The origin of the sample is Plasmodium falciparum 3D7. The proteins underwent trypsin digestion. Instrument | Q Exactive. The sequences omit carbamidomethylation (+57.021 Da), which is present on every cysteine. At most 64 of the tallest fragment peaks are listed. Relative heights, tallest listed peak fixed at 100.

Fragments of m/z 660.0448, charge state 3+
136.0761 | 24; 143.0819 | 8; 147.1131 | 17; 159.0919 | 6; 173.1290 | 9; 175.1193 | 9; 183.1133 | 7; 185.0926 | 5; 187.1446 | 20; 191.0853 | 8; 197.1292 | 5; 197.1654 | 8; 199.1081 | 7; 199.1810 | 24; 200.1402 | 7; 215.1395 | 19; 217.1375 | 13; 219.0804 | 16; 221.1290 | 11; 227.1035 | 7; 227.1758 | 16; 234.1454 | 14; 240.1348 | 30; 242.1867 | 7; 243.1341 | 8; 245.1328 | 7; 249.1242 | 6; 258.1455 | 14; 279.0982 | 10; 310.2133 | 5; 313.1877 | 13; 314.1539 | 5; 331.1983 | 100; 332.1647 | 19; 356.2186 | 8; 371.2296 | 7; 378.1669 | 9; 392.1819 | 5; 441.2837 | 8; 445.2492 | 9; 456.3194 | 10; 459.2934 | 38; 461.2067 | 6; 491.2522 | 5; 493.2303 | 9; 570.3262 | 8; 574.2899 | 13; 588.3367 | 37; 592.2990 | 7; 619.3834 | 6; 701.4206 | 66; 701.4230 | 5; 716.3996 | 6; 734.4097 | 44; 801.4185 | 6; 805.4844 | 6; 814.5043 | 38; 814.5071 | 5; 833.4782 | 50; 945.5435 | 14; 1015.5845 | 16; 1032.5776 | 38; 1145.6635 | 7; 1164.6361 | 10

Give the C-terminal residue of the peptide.
The residue is lysine (K).

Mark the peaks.
147.11 y1; 234.15 y2; 331.20 y3; 459.29 y4; 588.34 y5; 701.42 y6; 814.50 y7; 945.54 y8; 1032.58 y9; 1145.66 y10; 242.19 b2; 456.32 b4; 619.38 b5; 734.41 b6; 833.48 b7; 1164.64 b10; 313.19 y3-18; 441.28 y4-18; 570.33 y5-18; 716.40 b6-18; 1015.58 b9-18; 805.48 a7; 185.09 internal PS; 187.14 internal LT-28; 191.09 internal SM-28; 197.13 internal LT-18; 199.18 internal II-28; 215.14 internal LT; 217.14 internal MI-28; 219.08 internal SM; 227.18 internal II; 240.13 internal EK-18; 243.13 internal IE; 245.13 internal MI; 258.15 internal EK; 279.10 internal YD; 314.15 internal LSM-18; 332.16 internal LSM; 356.22 internal IIE; 371.23 internal IEK; 378.17 internal YDV; 392.18 internal IYD; 445.25 internal LSMI; 491.25 internal IYDV; 493.23 internal TIYD; 136.08 imm. Y

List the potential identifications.
KLTIYDVLSMIIEKPSK
Conf.: 99%

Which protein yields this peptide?
ATP-dependent RNA helicase DHX57, putative (PF3D7_0310500, O77360), residues 1095 to 1111.